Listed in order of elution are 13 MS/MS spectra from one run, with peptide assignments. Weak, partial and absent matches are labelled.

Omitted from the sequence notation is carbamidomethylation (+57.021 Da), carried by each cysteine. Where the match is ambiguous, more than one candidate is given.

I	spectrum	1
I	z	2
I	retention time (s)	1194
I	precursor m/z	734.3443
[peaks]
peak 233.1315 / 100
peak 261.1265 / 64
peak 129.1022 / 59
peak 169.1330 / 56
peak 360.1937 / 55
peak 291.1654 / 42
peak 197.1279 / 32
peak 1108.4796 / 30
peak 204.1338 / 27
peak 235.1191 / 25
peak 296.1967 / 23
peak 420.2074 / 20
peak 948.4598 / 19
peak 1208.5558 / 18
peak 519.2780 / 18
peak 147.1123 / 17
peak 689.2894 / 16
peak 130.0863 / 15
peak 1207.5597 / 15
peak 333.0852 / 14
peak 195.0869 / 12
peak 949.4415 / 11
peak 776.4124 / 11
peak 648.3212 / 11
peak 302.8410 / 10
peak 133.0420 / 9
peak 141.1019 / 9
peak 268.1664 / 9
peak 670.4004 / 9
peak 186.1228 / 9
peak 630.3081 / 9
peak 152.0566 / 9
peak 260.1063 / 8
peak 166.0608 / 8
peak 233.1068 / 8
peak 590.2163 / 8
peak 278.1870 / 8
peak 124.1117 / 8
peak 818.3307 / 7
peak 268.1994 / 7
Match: M[+15.9949]LVCGDKEVESGK, 99%
Interpreted peaks: y1-H2O = 129.1022 | y1-NH3 = 130.0863 | Imm-C(cam) = 133.0420 | y1 = 147.1123 | y2-H2O = 186.1228 | b2-CH4SO = 197.1279 | y2 = 204.1338 | a2 = 233.1315 | VC internal = 260.1063 | b2 = 261.1265 | y3 = 291.1654 | b3-CH4SO = 296.1967 | CGD internal = 333.0852 | b3 = 360.1937 | y4 = 420.2074 | y5 = 519.2780 | y6-H2O = 630.3081 | y6 = 648.3212 | y7 = 776.4124 | y9 = 948.4598 | y11 = 1207.5597 | y11 13C = 1208.5558

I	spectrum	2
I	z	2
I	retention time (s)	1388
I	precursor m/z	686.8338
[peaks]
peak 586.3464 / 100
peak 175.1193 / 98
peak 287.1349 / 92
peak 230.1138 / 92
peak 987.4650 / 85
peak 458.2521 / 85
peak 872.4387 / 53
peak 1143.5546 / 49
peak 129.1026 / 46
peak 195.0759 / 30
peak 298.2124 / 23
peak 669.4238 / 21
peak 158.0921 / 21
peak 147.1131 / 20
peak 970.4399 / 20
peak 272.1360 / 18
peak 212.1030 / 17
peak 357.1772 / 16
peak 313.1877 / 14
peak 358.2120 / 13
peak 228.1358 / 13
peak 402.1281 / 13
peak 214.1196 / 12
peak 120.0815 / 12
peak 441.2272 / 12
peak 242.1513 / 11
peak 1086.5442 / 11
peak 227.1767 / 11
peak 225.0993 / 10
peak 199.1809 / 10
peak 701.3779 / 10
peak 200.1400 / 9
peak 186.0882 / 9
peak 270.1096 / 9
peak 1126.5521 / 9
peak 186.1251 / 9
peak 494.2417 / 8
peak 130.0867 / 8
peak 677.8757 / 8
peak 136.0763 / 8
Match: TQGVN[+0.9840]GNDKPWR, 99%
Interpreted peaks: y1-NH3 = 158.0921 | y1 = 175.1193 | QG internal = 186.0882 | b2-H2O = 212.1030 | b2 = 230.1138 | b3-NH3 = 270.1096 | b3 = 287.1349 | N[+0.9840]GND internal = 402.1281 | y3-NH3 = 441.2272 | y3 = 458.2521 | y8^2+ = 494.2417 | y4 = 586.3464 | y5 = 701.3779 | y7 = 872.4387 | y8-NH3 = 970.4399 | y8 = 987.4650 | y9 = 1086.5442 | y10 = 1143.5546

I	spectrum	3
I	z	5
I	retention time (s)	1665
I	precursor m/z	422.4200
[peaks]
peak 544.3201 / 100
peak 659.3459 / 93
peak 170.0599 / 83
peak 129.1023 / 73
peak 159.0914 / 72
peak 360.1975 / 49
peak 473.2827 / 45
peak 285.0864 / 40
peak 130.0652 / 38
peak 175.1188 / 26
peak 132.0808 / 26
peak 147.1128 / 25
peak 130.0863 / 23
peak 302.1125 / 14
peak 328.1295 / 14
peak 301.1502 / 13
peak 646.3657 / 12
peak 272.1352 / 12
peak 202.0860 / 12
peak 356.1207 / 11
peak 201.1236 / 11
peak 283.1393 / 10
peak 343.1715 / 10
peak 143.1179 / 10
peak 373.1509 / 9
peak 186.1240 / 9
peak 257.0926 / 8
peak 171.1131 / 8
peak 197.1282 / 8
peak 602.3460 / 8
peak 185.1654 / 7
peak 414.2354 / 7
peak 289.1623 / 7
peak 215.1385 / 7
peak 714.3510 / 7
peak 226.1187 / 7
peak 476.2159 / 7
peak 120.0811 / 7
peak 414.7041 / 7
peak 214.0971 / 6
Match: GKDLNN[+0.9840]GVGGLKDNNHDLVK, 35% / GKDLN[+0.9840]NGVGGLKDNNHDLVK, 5% / GKDLNNGVGGLKDN[+0.9840]NHDLVK, 5% / other, 55%
Interpreted peaks (first sequence): y1-H2O = 129.1023 | y1-NH3 = 130.0863 | y1 = 147.1128 | b2 = 186.1240 | b3-H2O = 283.1393 | b3 = 301.1502 | b4 = 414.2354

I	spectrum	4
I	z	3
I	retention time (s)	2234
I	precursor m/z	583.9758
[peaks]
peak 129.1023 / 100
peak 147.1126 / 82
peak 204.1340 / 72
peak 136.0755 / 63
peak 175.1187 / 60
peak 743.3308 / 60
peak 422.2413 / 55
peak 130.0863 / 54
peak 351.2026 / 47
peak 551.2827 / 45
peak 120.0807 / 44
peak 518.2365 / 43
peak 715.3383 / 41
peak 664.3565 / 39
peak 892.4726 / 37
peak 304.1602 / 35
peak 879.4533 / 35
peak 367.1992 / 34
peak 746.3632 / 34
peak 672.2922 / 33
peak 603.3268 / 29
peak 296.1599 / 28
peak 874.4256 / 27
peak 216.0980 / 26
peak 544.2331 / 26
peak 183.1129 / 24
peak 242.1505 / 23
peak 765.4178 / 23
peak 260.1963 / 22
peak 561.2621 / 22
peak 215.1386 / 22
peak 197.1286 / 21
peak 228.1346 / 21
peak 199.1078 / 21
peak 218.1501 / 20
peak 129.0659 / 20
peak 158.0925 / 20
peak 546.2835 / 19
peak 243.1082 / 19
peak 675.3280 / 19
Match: GAVPEGPHITTSGNATIK, 90%
Interpreted peaks: b2 = 129.0659 | y1-H2O = 129.1023 | y1-NH3 = 130.0863 | y1 = 147.1126 | b3 = 228.1346 | y2 = 260.1963 | y9 = 892.4726

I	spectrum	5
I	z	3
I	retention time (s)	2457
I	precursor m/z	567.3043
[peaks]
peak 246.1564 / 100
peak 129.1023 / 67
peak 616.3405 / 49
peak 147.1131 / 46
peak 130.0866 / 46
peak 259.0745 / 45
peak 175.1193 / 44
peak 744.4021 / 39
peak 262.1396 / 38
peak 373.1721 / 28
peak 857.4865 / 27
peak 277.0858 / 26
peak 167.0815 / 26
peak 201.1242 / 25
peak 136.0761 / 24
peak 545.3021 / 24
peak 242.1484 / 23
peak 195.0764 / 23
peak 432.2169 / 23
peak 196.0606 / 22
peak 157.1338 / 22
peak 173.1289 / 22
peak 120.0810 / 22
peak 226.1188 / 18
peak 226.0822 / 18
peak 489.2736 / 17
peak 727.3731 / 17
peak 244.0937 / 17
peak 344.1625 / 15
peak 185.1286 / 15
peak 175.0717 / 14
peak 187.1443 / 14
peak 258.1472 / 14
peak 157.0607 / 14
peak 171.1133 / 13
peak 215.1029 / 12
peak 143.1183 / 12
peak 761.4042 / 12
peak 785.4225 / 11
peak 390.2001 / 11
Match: VN[+0.9840]SSGLLSRPQAVQDK, 80% / other, 20%
Interpreted peaks: y1-H2O = 129.1023 | y1-NH3 = 130.0866 | y1 = 147.1131 | b2 = 215.1029 | y2 = 262.1396 | y3-NH3 = 373.1721 | y3 = 390.2001 | y4 = 489.2736 | y7 = 785.4225

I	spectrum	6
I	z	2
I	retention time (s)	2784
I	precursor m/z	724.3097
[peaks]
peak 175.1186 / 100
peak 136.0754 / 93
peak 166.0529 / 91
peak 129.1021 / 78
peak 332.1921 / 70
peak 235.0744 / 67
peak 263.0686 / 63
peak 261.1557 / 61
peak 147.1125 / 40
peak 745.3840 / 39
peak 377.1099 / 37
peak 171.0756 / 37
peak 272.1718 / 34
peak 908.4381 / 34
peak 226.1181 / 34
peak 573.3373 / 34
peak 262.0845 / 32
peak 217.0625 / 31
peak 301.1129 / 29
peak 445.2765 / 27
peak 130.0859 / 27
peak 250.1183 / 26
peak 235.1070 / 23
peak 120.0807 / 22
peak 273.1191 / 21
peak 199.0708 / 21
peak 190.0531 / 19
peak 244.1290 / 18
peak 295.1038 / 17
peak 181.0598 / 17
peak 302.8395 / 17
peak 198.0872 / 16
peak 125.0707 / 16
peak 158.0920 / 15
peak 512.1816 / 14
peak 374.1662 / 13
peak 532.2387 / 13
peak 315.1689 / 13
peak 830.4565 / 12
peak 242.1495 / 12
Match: N[+0.9840]M[+15.9949]NYYGDGAIANK, 95% / NM[+15.9949]N[+0.9840]YYGDGAIANK, 5%
Interpreted peaks (first sequence): y1-H2O = 129.1021 | y1-NH3 = 130.0859 | Imm-Y = 136.0754 | y1 = 147.1125 | b2-CH4SO = 199.0708 | a2 = 235.0744 | GAI internal = 242.1495 | y2-NH3 = 244.1290 | y2 = 261.1557 | M[+15.9949]N internal = 262.0845 | b2 = 263.0686 | GDGA internal = 301.1129 | y3-NH3 = 315.1689 | y3 = 332.1921 | b3 = 377.1099 | y4 = 445.2765 | y6 = 573.3373 | y8 = 745.3840 | y9 = 908.4381

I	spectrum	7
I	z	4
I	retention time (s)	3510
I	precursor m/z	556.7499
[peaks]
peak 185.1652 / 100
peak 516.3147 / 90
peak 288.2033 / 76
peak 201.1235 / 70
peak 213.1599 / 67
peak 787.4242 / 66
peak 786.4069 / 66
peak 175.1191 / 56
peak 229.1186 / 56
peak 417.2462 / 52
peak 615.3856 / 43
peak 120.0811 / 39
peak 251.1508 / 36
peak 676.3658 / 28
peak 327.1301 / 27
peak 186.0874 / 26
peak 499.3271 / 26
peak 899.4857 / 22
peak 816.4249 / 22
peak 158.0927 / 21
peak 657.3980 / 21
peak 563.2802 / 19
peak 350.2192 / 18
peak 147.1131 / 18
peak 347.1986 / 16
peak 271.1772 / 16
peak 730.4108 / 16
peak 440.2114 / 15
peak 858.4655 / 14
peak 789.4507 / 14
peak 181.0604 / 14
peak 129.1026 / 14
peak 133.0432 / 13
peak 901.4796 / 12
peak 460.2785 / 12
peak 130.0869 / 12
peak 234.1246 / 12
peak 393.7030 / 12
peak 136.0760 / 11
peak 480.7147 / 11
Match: LHVHDENN[+0.9840]ECGMGDVVEIR, 50% / LHVHDEN[+0.9840]NECGMGDVVEIR, 40%
Interpreted peaks (first sequence): Imm-C(cam) = 133.0432 | y1-NH3 = 158.0927 | y1 = 175.1191 | b2 = 251.1508 | y2-NH3 = 271.1772 | y2 = 288.2033 | b3 = 350.2192 | y3 = 417.2462 | b8^2+ = 480.7147 | y4 = 516.3147 | y5 = 615.3856 | y6 = 730.4108

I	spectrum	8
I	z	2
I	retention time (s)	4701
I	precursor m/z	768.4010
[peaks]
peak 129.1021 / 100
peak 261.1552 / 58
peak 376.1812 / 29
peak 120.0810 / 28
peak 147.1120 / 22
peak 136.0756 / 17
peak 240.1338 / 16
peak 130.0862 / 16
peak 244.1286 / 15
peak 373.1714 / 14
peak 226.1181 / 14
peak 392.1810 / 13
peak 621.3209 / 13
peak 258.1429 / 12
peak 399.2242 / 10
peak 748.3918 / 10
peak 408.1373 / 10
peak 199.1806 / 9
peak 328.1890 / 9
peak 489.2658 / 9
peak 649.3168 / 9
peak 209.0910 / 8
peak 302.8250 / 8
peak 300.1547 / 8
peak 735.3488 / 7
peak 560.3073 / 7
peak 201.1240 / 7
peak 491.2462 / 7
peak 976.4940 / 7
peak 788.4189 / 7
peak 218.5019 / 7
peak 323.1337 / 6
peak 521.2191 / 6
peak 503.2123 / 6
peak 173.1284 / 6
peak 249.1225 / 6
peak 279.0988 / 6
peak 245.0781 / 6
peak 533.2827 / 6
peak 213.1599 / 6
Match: KEDYLVLDAIN[+0.9840]NK, 98%
Interpreted peaks: y1-H2O = 129.1021 | y1-NH3 = 130.0862 | Imm-Y = 136.0756 | y1 = 147.1120 | LV internal = 213.1599 | b2-H2O = 240.1338 | y2-NH3 = 244.1286 | ED internal = 245.0781 | b2 = 258.1429 | y2 = 261.1552 | DY internal = 279.0988 | LDA internal = 300.1547 | VLD internal = 328.1890 | b3 = 373.1714 | y3 = 376.1812 | DYL internal = 392.1810 | VLDA internal = 399.2242 | EDY internal = 408.1373 | y4 = 489.2658 | DYLV internal = 491.2462 | EDYL internal = 521.2191 | y5 = 560.3073 | a5 = 621.3209 | b5 = 649.3168 | b6 = 748.3918 | y7 = 788.4189 | b8 = 976.4940

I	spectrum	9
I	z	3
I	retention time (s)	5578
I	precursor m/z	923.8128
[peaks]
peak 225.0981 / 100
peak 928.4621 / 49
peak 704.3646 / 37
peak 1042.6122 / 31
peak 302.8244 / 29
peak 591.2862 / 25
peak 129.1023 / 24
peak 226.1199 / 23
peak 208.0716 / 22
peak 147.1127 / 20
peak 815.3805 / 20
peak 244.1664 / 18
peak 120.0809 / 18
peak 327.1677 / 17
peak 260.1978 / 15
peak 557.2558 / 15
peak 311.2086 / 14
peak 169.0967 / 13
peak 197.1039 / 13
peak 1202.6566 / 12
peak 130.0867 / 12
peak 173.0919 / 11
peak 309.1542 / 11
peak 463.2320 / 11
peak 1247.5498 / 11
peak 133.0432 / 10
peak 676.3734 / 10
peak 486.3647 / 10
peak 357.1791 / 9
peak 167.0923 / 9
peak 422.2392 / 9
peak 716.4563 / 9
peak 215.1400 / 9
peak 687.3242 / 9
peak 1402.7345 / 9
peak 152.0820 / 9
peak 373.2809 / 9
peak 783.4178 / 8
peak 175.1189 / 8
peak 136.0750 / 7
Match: SHPVEHQLPAGITAECPTQTEILLK, 99%
Interpreted peaks: y1-H2O = 129.1023 | y1-NH3 = 130.0867 | Imm-C(cam) = 133.0432 | y1 = 147.1127 | PA internal = 169.0967 | TA internal = 173.0919 | a2 = 197.1039 | IT internal = 215.1400 | b2 = 225.0981 | PAG internal = 226.1199 | y2 = 260.1978 | PTQ-H2O internal = 309.1542 | PTQ internal = 327.1677 | y3 = 373.2809 | HPVE internal = 463.2320 | y4 = 486.3647 | PTQTE internal = 557.2558 | PVEHQ internal = 591.2862 | b6 = 687.3242 | y6 = 716.4563 | b7 = 815.3805 | b8 = 928.4621 | y9 = 1042.6122 | y10 = 1202.6566 | y12 = 1402.7345

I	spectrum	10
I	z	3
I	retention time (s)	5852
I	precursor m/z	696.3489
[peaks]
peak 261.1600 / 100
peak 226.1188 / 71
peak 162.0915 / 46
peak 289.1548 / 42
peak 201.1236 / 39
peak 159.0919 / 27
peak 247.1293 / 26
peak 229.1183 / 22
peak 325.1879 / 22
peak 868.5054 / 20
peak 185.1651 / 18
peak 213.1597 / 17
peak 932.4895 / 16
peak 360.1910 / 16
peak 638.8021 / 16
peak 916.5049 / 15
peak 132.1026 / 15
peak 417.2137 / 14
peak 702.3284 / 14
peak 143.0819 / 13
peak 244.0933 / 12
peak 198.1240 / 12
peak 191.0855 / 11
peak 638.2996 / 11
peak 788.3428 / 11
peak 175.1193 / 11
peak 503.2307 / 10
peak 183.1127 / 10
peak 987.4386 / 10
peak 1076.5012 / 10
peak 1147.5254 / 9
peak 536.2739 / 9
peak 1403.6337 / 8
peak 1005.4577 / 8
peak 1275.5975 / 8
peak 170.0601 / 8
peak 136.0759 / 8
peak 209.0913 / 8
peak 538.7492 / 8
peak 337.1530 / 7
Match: [+26.0157]-VYAGAEHNHAAQQPQVLDI, 90%
Interpreted peaks: y1 = 132.1026 | Imm-Y = 136.0759 | AA internal = 143.0819 | VL-CO internal = 185.1651 | QP-CO internal = 198.1240 | VL internal = 213.1597 | QP internal = 226.1188 | y2-H2O = 229.1183 | y2 = 247.1293 | a2 = 261.1600 | b2 = 289.1548 | PQV internal = 325.1879 | b3 = 360.1910 | b4 = 417.2137 | b9^2+ = 503.2307 | b10^2+ = 538.7492 | b12^2+ = 638.2996 | b12^2+ 13C = 638.8021 | b13^2+ = 702.3284 | b9-H2O = 987.4386 | b9 = 1005.4577 | b10 = 1076.5012 | b11 = 1147.5254 | b12 = 1275.5975 | b13 = 1403.6337

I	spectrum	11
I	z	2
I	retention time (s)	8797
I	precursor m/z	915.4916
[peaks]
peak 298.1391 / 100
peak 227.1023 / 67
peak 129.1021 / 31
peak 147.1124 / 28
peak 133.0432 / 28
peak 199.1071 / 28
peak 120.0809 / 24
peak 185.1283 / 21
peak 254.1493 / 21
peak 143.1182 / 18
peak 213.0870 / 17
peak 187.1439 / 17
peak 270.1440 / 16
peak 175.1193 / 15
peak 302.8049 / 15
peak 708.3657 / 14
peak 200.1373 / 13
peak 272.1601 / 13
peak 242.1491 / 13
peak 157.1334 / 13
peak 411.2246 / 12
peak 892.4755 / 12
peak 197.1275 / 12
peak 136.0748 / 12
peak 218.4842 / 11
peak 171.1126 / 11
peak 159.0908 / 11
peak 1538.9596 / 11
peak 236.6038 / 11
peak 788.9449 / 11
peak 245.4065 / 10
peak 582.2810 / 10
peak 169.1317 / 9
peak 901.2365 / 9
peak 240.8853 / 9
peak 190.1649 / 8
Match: [+26.0157]-EAAIQVSNVAIFNAATGK, 40% / other, 60%
Interpreted peaks: Imm-F = 120.0809 | y1-H2O = 129.1021 | VA-CO internal = 143.1182 | y1 = 147.1124 | AI-CO internal = 157.1334 | VA internal = 171.1126 | AI internal = 185.1283 | a2 = 199.1071 | b2 = 227.1023 | IQ internal = 242.1491 | a3 = 270.1440 | b3 = 298.1391 | b4 = 411.2246 | y7 = 708.3657

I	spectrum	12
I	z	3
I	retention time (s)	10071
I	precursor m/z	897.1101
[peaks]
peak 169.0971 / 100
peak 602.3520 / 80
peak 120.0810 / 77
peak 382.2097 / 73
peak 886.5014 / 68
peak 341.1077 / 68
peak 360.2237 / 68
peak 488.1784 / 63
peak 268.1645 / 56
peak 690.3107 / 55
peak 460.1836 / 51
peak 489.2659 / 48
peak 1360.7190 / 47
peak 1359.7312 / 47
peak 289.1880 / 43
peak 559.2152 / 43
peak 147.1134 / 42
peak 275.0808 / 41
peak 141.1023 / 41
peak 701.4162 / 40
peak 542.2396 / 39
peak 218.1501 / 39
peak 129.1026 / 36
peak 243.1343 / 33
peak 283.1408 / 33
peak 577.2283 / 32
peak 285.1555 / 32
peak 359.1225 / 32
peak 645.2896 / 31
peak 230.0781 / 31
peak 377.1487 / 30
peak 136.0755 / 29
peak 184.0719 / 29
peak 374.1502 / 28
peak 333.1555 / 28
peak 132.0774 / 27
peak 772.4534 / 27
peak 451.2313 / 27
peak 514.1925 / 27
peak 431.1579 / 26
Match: ENN[+0.9840]FALPAVNCVGTDSINAVLEAAAK, 50% / EN[+0.9840]NFALPAVNCVGTDSINAVLEAAAK, 50%
Interpreted peaks (first sequence): Imm-F = 120.0810 | y1-H2O = 129.1026 | PA-CO internal = 141.1023 | y1 = 147.1134 | PA internal = 169.0971 | y2 = 218.1501 | NN[+0.9840] internal = 230.0781 | LE internal = 243.1343 | PAV internal = 268.1645 | NC internal = 275.0808 | AVN internal = 285.1555 | y3 = 289.1880 | b3-H2O = 341.1077 | b3 = 359.1225 | y4 = 360.2237 | VNC internal = 374.1502 | NN[+0.9840]F internal = 377.1487 | PAVN internal = 382.2097 | b4-H2O = 488.1784 | y5 = 489.2659 | PAVNC internal = 542.2396 | b5-H2O = 559.2152 | b5 = 577.2283 | y6 = 602.3520 | b6 = 690.3107 | y7 = 701.4162 | y8 = 772.4534 | y9 = 886.5014 | y14 = 1359.7312

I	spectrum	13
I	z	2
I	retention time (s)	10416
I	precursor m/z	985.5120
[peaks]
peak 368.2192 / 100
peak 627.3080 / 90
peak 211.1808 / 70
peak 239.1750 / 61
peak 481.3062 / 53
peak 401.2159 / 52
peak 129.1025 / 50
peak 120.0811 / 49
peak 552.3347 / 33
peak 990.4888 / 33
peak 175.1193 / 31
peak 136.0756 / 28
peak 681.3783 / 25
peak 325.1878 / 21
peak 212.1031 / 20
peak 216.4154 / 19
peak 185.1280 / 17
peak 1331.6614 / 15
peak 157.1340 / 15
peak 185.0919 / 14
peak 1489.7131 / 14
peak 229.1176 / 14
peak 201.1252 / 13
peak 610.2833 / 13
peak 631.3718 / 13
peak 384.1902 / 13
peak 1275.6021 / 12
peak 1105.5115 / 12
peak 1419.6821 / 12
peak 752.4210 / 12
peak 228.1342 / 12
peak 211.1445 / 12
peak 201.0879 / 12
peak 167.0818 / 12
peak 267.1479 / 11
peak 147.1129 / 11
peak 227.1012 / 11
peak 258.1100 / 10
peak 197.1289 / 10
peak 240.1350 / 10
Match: [+26.0157]-IVELAEALDSYIPEPER, 90%
Interpreted peaks: Imm-Y = 136.0756 | LA-CO internal = 157.1340 | y1 = 175.1193 | LA internal = 185.1280 | AE internal = 201.0879 | VE-CO internal = 201.1252 | IP internal = 211.1445 | a2 = 211.1808 | PE internal = 227.1012 | VE internal = 229.1176 | b2 = 239.1750 | b3 = 368.2192 | y3-NH3 = 384.1902 | y3 = 401.2159 | b4 = 481.3062 | b5 = 552.3347 | y5-NH3 = 610.2833 | y5 = 627.3080 | b6 = 681.3783 | b7 = 752.4210 | y8 = 990.4888 | y9 = 1105.5115 | y13 = 1489.7131

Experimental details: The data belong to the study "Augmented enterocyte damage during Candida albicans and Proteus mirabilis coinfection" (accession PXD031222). Species in the dataset: Candida albicans and Proteus mirabilis HI4320. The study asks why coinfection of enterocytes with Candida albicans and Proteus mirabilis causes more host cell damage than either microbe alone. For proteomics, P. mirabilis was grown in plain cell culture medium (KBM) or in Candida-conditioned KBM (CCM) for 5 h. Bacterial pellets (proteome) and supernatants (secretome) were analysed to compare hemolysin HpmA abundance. Recorded for this sample: strain: HI4320; medium: KBM cell culture medium; treatment: none (unconditioned medium); time: 5 h. Peptides were produced with trypsin as the protease. These spectra were measured on Q Exactive HF.